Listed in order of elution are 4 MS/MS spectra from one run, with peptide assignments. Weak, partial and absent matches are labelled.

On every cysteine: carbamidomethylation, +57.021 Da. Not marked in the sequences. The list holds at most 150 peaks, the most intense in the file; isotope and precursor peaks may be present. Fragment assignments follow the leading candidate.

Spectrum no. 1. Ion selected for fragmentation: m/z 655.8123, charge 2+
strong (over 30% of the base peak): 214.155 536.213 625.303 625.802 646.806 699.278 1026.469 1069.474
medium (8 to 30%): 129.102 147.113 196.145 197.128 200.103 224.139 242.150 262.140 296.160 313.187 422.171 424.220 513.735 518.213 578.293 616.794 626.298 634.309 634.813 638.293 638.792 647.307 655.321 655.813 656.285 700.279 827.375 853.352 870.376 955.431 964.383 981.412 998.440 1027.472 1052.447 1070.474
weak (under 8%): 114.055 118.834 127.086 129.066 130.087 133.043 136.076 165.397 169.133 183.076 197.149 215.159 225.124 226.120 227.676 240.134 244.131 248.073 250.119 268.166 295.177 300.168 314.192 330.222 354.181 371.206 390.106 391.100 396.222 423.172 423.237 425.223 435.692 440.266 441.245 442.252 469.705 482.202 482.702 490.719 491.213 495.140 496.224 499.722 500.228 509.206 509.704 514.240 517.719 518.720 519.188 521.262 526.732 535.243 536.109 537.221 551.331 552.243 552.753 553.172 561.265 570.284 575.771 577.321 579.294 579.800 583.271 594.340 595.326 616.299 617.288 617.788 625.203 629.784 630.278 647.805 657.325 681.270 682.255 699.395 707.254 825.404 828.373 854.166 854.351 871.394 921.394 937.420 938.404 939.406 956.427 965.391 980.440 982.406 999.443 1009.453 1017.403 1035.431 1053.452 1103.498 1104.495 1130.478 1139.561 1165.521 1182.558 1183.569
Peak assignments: y1 +K 147.113, y2 +D 262.140, y3 +C 422.171, y4 +N 536.213, y5 +Y 699.278, y6 +K[Carbamyl] 870.376, y6^2+ 435.692, y7 +Q 998.440, y7^2+ 499.722, y8 +A 1069.474, y8^2+ 535.243, y9 +L 1182.558, b2 +QL 242.150, b3 +A 313.187, b4 +Q 441.245, y1-18 129.102, y1-17 130.087, y2-18 244.131, y4-17 519.188, y5-18 681.270, y5-17 682.255, y6-17 853.352, y7-17 981.412, y7-18^2+ 490.719, y7-17^2+ 491.213, y8-17 1052.447, y8-17^2+ 526.732, y9-17^2+ 583.271, b2-18 224.139, b2-17 225.124, b3-18 295.177, b3-17 296.160, b4-18 423.237, b4-17 424.220, b5-18 594.340, b5-17 595.326, a2 214.155, precursor-18^2+ 646.806, precursor^2+ 655.813, internal AQ 200.103, internal QK[Carbamyl] 300.168, internal AQK[Carbamyl] 371.206, internal NCD 390.106, internal YNCD 553.172, Imm-C(cam) 133.043, Imm-Y 136.076, a2 13C 215.159, b3 13C 314.192, y3 13C 423.172, b4-17 13C 425.223, b4 13C 442.252, y7^2+ 13C 500.228, y4 13C 537.221, precursor-18^2+ 13C 647.307, precursor-18^2+ 13C2 647.805, y5 13C 700.279, y6-17 13C 854.351, y7-17 13C 982.406, y7 13C 999.443, y8-17 13C 1053.452, y8 13C 1070.474, y9 13C 1183.569
Interpretation: QLAQK[Carbamyl]YNCDK 90%

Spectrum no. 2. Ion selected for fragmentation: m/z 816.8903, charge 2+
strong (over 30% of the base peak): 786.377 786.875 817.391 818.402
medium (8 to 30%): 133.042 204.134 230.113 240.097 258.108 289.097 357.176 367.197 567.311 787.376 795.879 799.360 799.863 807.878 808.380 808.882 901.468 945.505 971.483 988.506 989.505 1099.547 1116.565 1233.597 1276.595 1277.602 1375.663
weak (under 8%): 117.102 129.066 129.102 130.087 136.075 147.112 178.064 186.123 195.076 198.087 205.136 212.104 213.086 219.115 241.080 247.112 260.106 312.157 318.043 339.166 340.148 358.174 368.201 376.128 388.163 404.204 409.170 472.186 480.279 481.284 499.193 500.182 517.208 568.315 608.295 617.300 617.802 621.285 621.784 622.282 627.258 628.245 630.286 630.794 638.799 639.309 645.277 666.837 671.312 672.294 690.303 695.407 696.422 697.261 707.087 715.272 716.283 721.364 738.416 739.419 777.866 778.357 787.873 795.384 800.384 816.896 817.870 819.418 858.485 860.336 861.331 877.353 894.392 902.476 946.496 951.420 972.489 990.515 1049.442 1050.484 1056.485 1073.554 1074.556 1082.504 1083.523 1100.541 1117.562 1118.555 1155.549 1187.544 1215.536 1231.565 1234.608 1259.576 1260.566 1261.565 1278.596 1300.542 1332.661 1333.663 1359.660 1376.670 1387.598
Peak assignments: y1 +K 147.112, y2 +G 204.134, y3 +Y 367.197, y4 +L 480.279, y5 +S 567.311, y6 +K[Carbamyl] 738.416, y7 +Y 901.468, y8 +S 988.506, y9 +Q 1116.565, y10 +C 1276.595, y10^2+ 638.799, y11 +V 1375.663, b2 +QE 258.108, b3 +V 357.176, b4 +C 517.208, y1-18 129.102, y1-17 130.087, y2-18 186.123, y8-17 971.483, y9-17 1099.547, y10-17 1259.576, y10-17^2+ 630.286, b2-18 240.097, b2-17 241.080, b3-18 339.166, b3-17 340.148, b4-18 499.193, b4-17 500.182, b5-18 627.258, b6-17 715.272, b7-18 877.353, b8-17 1049.442, a2 230.113, precursor-18^2+ 807.878, internal VC 260.106, internal CQ 289.097, internal CQS 376.128, internal VCQ 388.163, Imm-C(cam) 133.042, Imm-Y 136.075, y2 13C 205.136, y3 13C 368.201, y4 13C 481.284, y5 13C 568.315, y6 13C 739.419, precursor-18^2+ 13C 808.380, precursor-18^2+ 13C2 808.882, y7 13C 902.476, y8-17 13C 972.489, y8 13C 989.505, y8 13C2 990.515, y9-17 13C 1100.541, y9 13C 1117.562, y10 13C 1277.602, y10 13C2 1278.596, y11 13C 1376.670
Interpretation: QEVCQSYK[Carbamyl]SLYGK 90%

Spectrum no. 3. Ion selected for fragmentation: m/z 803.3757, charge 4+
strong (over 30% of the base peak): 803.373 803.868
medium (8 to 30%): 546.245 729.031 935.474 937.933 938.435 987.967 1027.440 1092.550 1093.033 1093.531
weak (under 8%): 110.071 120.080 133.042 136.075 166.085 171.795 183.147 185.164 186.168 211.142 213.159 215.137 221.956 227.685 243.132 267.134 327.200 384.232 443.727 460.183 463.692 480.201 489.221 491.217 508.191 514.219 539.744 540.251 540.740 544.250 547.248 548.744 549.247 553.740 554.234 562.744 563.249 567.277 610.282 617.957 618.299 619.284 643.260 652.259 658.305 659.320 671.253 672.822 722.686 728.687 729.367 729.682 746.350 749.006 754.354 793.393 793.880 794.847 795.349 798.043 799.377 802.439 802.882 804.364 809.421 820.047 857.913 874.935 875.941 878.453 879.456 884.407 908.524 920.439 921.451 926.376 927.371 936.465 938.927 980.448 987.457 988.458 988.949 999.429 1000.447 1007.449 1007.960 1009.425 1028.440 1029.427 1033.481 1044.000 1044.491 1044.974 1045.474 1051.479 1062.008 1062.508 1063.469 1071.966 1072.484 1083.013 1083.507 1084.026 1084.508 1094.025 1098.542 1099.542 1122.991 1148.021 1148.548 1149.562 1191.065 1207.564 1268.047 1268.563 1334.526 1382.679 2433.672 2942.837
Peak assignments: y4 489.221, y5 +G 546.245, y6 +L 659.320, y7 +S 746.350, y9 +SF 980.448, y10 +A 1051.479, y12 +GV 1207.564, y13^2+ +H 672.822, y16^2+ +GLA 793.393, y17^2+ +E 857.913, y18^2+ +C 937.933, y19^2+ +V 987.457, y20^2+ +L 1044.000, y21^2+ +P 1092.550, y21^3+ 728.687, b4 384.232, b6 +CN 658.305, b10 926.376, b10^2+ 463.692, b11 +T 1027.440, b11^2+ 514.219, b12^2+ +P 562.744, b13^2+ +L 619.284, y10-18 1033.481, y11-17^2+ 567.277, y24-18^2+ 1191.065, b11-18 1009.425, b12-18^2+ 553.740, b12-17^2+ 554.234, b13-18^2+ 610.282, b22-17^2+ 1071.966, b26-17^2+ 1268.047, a11 999.429, precursor^4+ 803.373, internal CEGL 460.183, Imm-H 110.071, Imm-F 120.080, Imm-C(cam) 133.042, y5 13C 547.248, b12^2+ 13C 563.249, y18^2+ 13C 938.435, y19^2+ 13C 987.967, b11 13C 1028.440
Interpretation: RGGICNGD[Dehydrated]GGTPLVCEGLAHGVASFSLGPCGR 75%

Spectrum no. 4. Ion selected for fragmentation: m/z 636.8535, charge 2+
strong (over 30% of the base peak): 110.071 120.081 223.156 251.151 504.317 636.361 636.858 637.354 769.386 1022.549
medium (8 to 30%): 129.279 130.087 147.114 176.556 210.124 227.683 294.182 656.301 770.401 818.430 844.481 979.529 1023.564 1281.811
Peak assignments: y1 +K 147.114, y2 +F 294.182, y4 +PI 504.317, y8 1022.549, b2 +HL 251.151, b5 +EEF 656.301, b6 +L 769.386, b8 +PI 979.529, y1-17 130.087, a2 223.156, precursor^2+ 636.858, Imm-H 110.071, Imm-F 120.081, precursor^2+ 13C 637.354
Interpretation: HLEEFLPIFK 99%

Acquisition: The sample was taken from Homo sapiens. Biopsy ground in liquid nitrogen, TCA/acetone precipitation, urea solubilisation, reduction/alkylation, trypsin digestion; EASY-nLC 1200 nanoflow LC, Orbitrap Exploris 480, label-free. The sample: material: colon biopsy tissue; clinical group: severe ulcerative colitis; treatment: none (no infliximab history). Proteolytic enzyme: trypsin. Recorded with HCD fragmentation (instrument: Orbitrap Exploris 480).